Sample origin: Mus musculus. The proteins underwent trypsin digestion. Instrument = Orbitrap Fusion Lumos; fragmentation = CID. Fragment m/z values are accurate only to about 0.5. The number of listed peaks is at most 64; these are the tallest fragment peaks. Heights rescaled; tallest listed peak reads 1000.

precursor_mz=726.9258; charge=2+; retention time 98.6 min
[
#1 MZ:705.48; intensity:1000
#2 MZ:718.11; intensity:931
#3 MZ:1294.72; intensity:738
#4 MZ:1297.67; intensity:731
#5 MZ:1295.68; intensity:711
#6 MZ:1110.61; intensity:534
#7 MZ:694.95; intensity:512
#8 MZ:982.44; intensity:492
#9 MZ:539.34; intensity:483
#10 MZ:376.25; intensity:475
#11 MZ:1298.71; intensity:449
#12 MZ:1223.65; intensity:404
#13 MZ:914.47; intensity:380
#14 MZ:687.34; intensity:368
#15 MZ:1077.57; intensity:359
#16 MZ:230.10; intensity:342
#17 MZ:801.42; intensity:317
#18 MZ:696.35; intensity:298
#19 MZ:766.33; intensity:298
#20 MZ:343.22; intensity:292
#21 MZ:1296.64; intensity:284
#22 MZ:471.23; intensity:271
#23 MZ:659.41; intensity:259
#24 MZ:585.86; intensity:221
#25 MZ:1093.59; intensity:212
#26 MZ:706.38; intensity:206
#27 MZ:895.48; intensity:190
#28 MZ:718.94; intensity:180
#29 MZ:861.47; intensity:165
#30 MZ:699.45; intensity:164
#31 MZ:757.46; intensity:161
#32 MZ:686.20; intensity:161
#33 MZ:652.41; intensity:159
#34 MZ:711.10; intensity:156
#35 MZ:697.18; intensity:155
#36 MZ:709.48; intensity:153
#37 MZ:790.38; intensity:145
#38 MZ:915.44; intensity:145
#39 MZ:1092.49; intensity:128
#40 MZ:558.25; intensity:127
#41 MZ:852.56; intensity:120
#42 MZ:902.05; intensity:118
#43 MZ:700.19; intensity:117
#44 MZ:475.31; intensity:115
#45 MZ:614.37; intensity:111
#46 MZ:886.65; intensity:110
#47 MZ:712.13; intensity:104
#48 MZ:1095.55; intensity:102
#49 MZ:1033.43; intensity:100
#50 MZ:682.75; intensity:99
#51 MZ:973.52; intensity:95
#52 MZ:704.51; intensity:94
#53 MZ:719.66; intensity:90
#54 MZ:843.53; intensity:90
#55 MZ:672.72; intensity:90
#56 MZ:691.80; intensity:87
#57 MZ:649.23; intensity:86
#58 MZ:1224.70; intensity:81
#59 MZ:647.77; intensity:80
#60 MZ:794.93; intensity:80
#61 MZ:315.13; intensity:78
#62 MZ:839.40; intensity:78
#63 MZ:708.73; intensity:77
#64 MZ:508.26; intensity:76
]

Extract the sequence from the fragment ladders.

Precursor m/z = 726.9258, charge = 2+, neutral mass = 1451.837 Da.

y-ion ladder, read starting at the C-terminus, from H2O plus a proton (19.018):
y1 376.25: +357.23 = K(+229.16)
y2 539.34: +163.09 = Y
y3 652.41: +113.07 = L/I
y4 766.33: +113.92 = N
y5 895.48: +129.15 = E
y6 982.44: +86.96 = S
y7 1110.61: +128.17 = Q
Difference between MH+ and the last y ion: 342.23 = L/I with the terminal +229.16

Starting from a proton (1.007), the b series reads from the N-terminus:
b1 343.22: +342.21 = L/I with the terminal +229.16
b2 471.23: +128.01 = Q
b3 558.25: +87.02 = S
b4 687.34: +129.09 = E
b5 801.42: +114.08 = N
b6 914.47: +113.05 = L/I
b7 1077.57: +163.10 = Y
Interval from the last b ion to the full peptide (MH+ less H2O): 357.26 = K(+229.16)

The peptide (tmt)-LQSENLYK(tmt) is the match, with a theoretical mass of 1451.839 Da. The ladders do not distinguish L from I.

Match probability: 99%
Ion assignments:
- precursor-H2O^2+, 718.11
- y7, 1110.61
- y6, 982.44
- y2, 539.34
- y1, 376.25
- b6, 914.47
- b4, 687.34
- b7, 1077.57
- b5, 801.42
- y4, 766.33
- b1, 343.22
- b2, 471.23
- a4, 659.41
- y7-NH3, 1093.59
- y5, 895.48
- y3, 652.41
- b6 isotope, 915.44
- b3, 558.25
- a1, 315.13